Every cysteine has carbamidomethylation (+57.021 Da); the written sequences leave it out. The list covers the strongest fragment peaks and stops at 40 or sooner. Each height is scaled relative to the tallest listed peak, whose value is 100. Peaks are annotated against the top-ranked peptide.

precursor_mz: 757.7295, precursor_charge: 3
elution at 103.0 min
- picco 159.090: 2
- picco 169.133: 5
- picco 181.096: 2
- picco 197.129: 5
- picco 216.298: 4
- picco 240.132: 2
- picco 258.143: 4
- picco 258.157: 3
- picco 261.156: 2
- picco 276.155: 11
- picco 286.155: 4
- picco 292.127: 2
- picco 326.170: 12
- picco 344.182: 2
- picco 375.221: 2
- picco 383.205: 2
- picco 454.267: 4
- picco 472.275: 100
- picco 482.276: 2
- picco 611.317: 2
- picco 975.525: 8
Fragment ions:
ion	m/z
y9	975.53
y11++	611.32
Possible sequences:
1) QILDAPGVNAAVM[Oxidation]PGSEFLLGR: weak
Neutral mass: 2270.167 Da

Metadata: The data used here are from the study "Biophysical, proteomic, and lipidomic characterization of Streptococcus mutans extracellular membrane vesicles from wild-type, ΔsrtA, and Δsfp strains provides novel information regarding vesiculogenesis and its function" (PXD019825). The biological source of the sample is Streptococcus mutans serotype C. Recorded for this sample: material: cytoplasmic membrane; medium: Terleckyj defined medium; genotype: srtA deletion. The protease here was trypsin. Analysis was carried out on Q Exactive HF.